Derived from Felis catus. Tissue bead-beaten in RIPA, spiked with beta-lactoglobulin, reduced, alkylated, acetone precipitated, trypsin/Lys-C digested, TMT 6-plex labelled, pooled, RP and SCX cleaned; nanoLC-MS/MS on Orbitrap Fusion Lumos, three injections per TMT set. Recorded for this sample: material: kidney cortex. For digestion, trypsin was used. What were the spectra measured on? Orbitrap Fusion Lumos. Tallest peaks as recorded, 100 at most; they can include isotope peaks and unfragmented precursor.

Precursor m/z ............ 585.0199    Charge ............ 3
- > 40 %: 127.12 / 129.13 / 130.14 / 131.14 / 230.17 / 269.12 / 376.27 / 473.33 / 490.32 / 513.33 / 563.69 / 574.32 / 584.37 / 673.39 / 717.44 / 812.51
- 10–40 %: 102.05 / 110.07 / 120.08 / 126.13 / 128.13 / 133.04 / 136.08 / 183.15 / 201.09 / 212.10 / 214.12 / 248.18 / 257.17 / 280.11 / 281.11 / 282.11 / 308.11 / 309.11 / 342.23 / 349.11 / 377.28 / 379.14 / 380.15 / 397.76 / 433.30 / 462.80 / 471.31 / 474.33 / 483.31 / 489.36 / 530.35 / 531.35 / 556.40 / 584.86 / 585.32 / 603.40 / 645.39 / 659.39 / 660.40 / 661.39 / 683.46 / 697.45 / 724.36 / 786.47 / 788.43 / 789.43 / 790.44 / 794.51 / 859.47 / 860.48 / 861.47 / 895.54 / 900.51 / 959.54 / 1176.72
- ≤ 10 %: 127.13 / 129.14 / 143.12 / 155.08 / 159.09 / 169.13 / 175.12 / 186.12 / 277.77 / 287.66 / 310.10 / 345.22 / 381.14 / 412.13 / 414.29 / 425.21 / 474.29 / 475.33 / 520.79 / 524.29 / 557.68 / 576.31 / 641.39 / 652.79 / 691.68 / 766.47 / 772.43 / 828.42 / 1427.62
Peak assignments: 376.27 [y1 +K(tmt)], 513.33 [y2 +H], 257.17 [y2(2+)], 697.45 [y4 +LA], 794.51 [y5 +P], 397.76 [y5(2+)], 471.31 [b2 +(tmt)-LQ], 683.46 [b4 +IV], 812.51 [b5 +E], 959.54 [b6 +M(ox)], 895.54 [b6-CH4SO], 1176.72 [b9-CH4SO], 556.40 [a3], 563.69 [precursor-CH4SO(3+)], 102.05 [imm. E], 110.07 [imm. H], 230.17 [tag ion], 126.13 [reporter ion], 127.12 [reporter ion], 127.13 [reporter ion], 128.13 [reporter ion], 129.13 [reporter ion], 129.14 [reporter ion], 130.14 [reporter ion], 131.14 [reporter ion], 377.28 [y1 isotope]
Best match: (tmt)-LQIVEM(ox)PLAHK(tmt)
Probability correct: 99%
PTMs: a TMT 6/10/11-plex tag on the N-terminus, oxidation on M6 and a TMT 6/10/11-plex tag on K11
Elemental formula: C74[13C]8H139N17[15N]2O20S
Theoretical neutral mass: 1752.0374 Da
Error: +0.3 ppm
Bond coverage: 7 of 10
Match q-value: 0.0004
Protein match: Serpin H1 (SERPINH1, A0ABI7YBK5)
Protein's organism: Felis catus